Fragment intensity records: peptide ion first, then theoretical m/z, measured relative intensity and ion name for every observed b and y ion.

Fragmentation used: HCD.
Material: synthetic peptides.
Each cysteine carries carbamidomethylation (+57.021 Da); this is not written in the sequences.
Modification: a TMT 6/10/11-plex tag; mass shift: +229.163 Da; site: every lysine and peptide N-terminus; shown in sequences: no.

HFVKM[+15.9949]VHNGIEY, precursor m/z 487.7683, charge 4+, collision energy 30
'182.081','4499' [y1]
'324.213','100' [b4^3]
'367.229','400' [b1]
'373.225','200' [b5^3]
'406.247','200' [b6^3]
'451.934','900' [b7^3]
'485.816','400' [b4^2]
'489.948','2700' [b8^3]
'508.955','9999' [b9^3]
'514.298','200' [b2]
'546.650','2600' [b10^3]
'559.333','600' [b5^2]
'589.664','3899' [b11^3]
'608.867','900' [b6^2]
'677.397','600' [b7^2]
'762.929','200' [b9^2]

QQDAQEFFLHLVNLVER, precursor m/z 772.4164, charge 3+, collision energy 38
'120.081','9398' [immonium F]
'175.119','3501' [y1]
'304.162','600' [y2]
'358.229','1400' [b1]
'403.230','800' [y3]
'486.287','1200' [b2]
'490.288','4499' [y8^2]
'516.314','800' [y4]
'546.830','500' [y9^2]
'601.314','5497' [b3]
'620.364','400' [y10^2]
'630.357','3401' [y5]
'672.351','4499' [b4]
'693.898','300' [y11^2]
'729.425','9198' [y6]
'737.370','2300' [b10^2]
'758.420','100' [y12^2]
'793.912','1000' [b11^2]
'800.410','4199' [b5]
'842.509','9999' [y7]
'857.967','200' [y14^2]
'900.468','800' [b13^2]
'929.453','8798' [b6]
'957.010','300' [b14^2]
'979.568','8197' [y8]
'1076.521','4699' [b7]
'1092.652','2900' [y9]
'1223.589','3501' [b8]
'1239.721','1500' [y10]
'1336.673','2700' [b9]
'1386.789','600' [y11]
'1515.832','300' [y12]

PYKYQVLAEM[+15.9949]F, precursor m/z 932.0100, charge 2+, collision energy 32
'166.086','200' [y1]
'313.122','1000' [y2]
'442.164','200' [y3]
'490.286','200' [b2]
'513.201','200' [y4]
'569.837','3798' [b5^2]
'619.371','5497' [b6^2]
'626.285','200' [y5]
'675.913','7402' [b7^2]
'711.431','6401' [b8^2]
'775.953','9999' [b9^2]
'847.544','700' [b3]
'849.470','1600' [b10^2]
'1010.608','700' [b4]
'1138.666','1700' [b5]
'1237.734','1700' [b6]
'1350.819','1500' [b7]
'1421.856','1000' [b8]
'1550.898','700' [b9]

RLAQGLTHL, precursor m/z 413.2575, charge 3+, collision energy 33
'132.102','800' [y1]
'193.639','300' [b1^2]
'269.161','1500' [y2]
'285.700','200' [b3^2]
'349.729','400' [b4^2]
'370.208','300' [y3]
'378.240','2900' [b5^2]
'386.271','100' [b1]
'434.782','5497' [b6^2]
'485.306','9999' [b7^2]
'553.835','700' [b8^2]
'570.393','200' [b3]
'755.473','400' [b5]
'868.557','500' [b6]
'969.604','500' [b7]

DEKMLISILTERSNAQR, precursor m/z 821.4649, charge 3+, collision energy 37
'175.119','9999' [y1]
'303.178','2549' [y2]
'345.197','3137' [b1]
'366.199','2744' [y6^2]
'374.215','784' [y3]
'416.252','980' [b3^2]
'430.720','588' [y7^2]
'474.240','1765' [b2]
'481.244','392' [y8^2]
'481.773','2942' [b4^2]
'488.258','784' [y4]
'537.786','392' [y9^2]
'538.315','5292' [b5^2]
'575.290','1960' [y5]
'594.857','3725' [b6^2]
'637.844','588' [y11^2]
'638.373','5292' [b7^2]
'694.915','2157' [b8^2]
'731.391','1177' [y6]
'751.457','1765' [b9^2]
'816.448','6078' [y14^2]
'831.498','980' [b3]
'1059.599','1372' [y16^2]
'1074.565','392' [y9]
'1080.609','588' [b15^2]
'1144.638','3137' [b16^2]

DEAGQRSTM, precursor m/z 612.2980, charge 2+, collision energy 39
'150.058','3100' [y1]
'251.106','3401' [y2]
'338.138','600' [y3]
'345.197','9999' [b1]
'443.733','7997' [b6^2]
'474.240','6801' [b2]
'487.249','1300' [b7^2]
'494.239','800' [y4]
'537.773','2800' [b8^2]
'545.277','8197' [b3]
'602.298','6699' [b4]
'679.319','1800' [y6]
'730.357','6298' [b5]
'750.356','5000' [y7]
'879.399','9101' [y8]

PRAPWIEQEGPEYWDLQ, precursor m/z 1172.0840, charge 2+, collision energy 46
'147.076','9999' [y1]
'260.160','2683' [y2]
'483.324','9389' [b2]
'554.361','2683' [b3]
'604.343','4755' [b8^2]
'651.414','610' [b4]
'668.864','2927' [b9^2]
'697.375','2439' [b10^2]
'837.493','5610' [b5]
'950.577','2073' [b6]
'1079.620','5732' [b7]
'1207.678','1219' [b8]
'1336.721','1708' [b9]
'1393.743','1950' [b10]

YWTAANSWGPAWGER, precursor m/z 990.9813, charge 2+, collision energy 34
'175.119','3530' [y1]
'361.183','1177' [y3]
'393.234','9999' [b1]
'547.262','1177' [y4]
'579.313','4707' [b2]
'680.361','3530' [b3]
'715.352','1765' [y6]
'751.398','3530' [b4]
'772.374','2942' [y7]
'822.435','2353' [b5]
'936.478','1765' [b6]
'958.453','1765' [y8]
'1023.510','2942' [b7]
'1045.485','1765' [y9]
'1159.528','2353' [y10]
'1209.589','1177' [b8]
'1230.565','2942' [y11]
'1266.610','1765' [b9]
'1301.602','3530' [y12]
'1402.650','4118' [y13]
'1434.700','588' [b11]
'1588.729','3530' [y14]

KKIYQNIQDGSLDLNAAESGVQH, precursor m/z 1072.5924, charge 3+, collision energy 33
'156.077','8798' [y1]
'284.135','2600' [y2]
'383.204','800' [y3]
'440.225','1600' [y4]
'472.847','500' [b2^2]
'527.257','3000' [y5]
'529.389','1300' [b3^2]
'587.428','700' [b1]
'610.920','900' [b4^2]
'656.300','1200' [y6]
'674.950','1600' [b5^2]
'727.337','1200' [y7]
'731.971','5497' [b6^2]
'788.513','3401' [b7^2]
'798.374','900' [y8]
'852.542','3300' [b8^2]
'910.056','9999' [b9^2]
'912.417','700' [y9]
'938.567','1300' [b10^2]
'944.686','500' [b2]
'982.083','2099' [b11^2]
'1025.501','1100' [y10]
'1038.625','1600' [b12^2]
'1057.770','400' [b3]
'1096.138','7699' [b13^2]
'1140.528','500' [y11]
'1152.680','2600' [b14^2]
'1209.702','2900' [b15^2]
'1220.833','500' [b4]
'1245.220','2500' [b16^2]
'1253.612','300' [y12]
'1280.739','1600' [b17^2]
'1340.644','200' [y13]
'1345.260','1400' [b18^2]
'1348.892','300' [b5]
'1388.776','800' [b19^2]
'1397.666','800' [y14]
'1417.287','900' [b20^2]
'1462.935','400' [b6]
'1466.821','900' [b21^2]
'1512.693','300' [y15]
'1530.850','900' [b22^2]
'1576.019','200' [b7]